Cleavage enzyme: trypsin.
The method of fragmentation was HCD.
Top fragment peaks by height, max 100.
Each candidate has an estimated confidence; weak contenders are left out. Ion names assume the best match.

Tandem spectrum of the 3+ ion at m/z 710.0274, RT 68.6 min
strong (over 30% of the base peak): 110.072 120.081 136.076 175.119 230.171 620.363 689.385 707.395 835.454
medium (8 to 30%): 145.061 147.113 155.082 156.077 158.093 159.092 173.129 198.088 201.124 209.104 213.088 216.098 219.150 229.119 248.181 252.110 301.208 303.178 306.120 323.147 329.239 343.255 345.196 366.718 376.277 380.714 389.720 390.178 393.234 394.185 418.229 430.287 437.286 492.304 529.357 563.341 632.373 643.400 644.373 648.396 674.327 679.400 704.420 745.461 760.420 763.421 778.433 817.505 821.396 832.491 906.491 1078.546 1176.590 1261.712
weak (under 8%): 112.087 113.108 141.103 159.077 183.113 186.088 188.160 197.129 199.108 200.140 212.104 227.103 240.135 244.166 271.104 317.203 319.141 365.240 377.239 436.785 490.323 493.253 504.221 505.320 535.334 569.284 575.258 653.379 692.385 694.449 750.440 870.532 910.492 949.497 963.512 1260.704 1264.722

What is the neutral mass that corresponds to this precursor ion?
With 1.00728 as the proton mass, (m/z − 1.00728) × 3 = 2127.060 Da.

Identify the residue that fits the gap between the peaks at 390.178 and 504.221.
gap=114.043; residue=asparagine (N); residue mass=114.043

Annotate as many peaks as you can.
110.072	imm(H)
230.171	whole tag
120.081	imm(F)
835.454	b7
707.395	b5
136.076	imm(Y)
689.385	b5-H2O
620.363	b4
492.304	b2
393.234	b1
778.433	b6
563.341	b3
906.491	b8
323.147	int ANH
390.178	y3
209.104	int HA
252.110	int NH
679.400	a5
201.124	int SL
145.061	int GS
821.396	y7
198.088	int AGS-H2O
1176.590	b12-H2O
173.129	int SL-CO
158.093	int AN-CO
674.327	y6
760.420	b6-H2O
216.098	int AGS
394.185	int ANHA
186.088	int AN
575.258	y5
504.221	y4
750.440	a6
183.113	int SL-H2O
159.077	int SA
365.240	a1
963.512	b9

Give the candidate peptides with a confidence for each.
(tmt)-YVAGSAGAGSGSLFVANHAY
P(correct): 99%

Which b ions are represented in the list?
b1, b2, b3, b4, b5, b6, b7, b8 and b9.

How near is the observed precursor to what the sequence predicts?
The theoretical value, m/z 710.0269, yields a relative error of +0.7 ppm.

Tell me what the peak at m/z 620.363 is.
Assignment for m/z 620.363: b4, i.e. the first 4 residues (YVAG), charge 1+.

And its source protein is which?
Fructose-bisphosphate aldolase (Ald1, P07764), residues 342 to 361 (not unique: other genes encoding it, 1).